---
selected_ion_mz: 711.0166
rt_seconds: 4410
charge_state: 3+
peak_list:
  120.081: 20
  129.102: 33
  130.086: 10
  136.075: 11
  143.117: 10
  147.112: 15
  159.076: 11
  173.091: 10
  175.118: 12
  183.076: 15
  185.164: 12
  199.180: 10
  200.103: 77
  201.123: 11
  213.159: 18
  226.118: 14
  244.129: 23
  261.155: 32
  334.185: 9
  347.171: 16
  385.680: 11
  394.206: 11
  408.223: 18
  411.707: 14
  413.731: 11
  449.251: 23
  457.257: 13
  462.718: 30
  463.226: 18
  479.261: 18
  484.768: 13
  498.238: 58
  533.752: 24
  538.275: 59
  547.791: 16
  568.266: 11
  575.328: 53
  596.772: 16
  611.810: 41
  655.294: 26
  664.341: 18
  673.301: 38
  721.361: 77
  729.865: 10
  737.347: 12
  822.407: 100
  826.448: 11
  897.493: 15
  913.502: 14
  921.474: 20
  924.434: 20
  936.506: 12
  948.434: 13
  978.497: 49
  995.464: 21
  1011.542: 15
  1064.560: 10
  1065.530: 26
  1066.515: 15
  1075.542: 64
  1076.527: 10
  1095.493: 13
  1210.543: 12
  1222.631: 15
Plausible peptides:
  T[Phospho]LHGLAPPGAASGVTGGQAFNK, 0.80
Neutral mass: 2130.028 Da
Fragment matches: 120.08 is F immonium, 129.10 is y_1-18, 130.09 is y_1-17, 147.11 is y_1, 159.08 is internal AS, 200.10 is internal QA, 201.12 is internal VT, 226.12 is internal PGA, 244.13 is y_2-17, 261.16 is y_2, 334.19 is b_3-98, 347.17 is internal QAF, 385.68 is b_7^2, 394.21 is internal PPGAA, 408.22 is y_3, 411.71 is y_8^2, 413.73 is b_9-98^2, 449.25 is b_10-98^2, 462.72 is b_9^2, 479.26 is y_4, 484.77 is b_11-98^2, 498.24 is b_10^2, 533.75 is b_11^2, 568.27 is b_12-18^2, 575.33 is b_6-98, 596.77 is b_13-18^2, 655.29 is b_6-18, 664.34 is y_6, 673.30 is b_6, 721.36 is y_7, 729.87 is y_16^2, 822.41 is y_8, 826.45 is b_9-98, 897.49 is b_10-98, 921.47 is y_9, 924.43 is b_9, 978.50 is y_10, 995.46 is b_10, 1065.53 is y_11, 1066.52 is b_11

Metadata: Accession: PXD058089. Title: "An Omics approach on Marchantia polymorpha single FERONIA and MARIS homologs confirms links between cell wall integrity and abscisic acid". Sample species: Marchantia polymorpha. The sample: run type: fraction series; material: thallus with rhizoids; pooled conditions: Tak-1, Tak-2, Mpfer-1, Mpmri-1; extract: strong cation exchange fractionation; fraction: SCX fraction 6. The peptides come from proteins digested with trypsin. Fragmentation was carried out by HCD, with Q Exactive Plus as the instrument.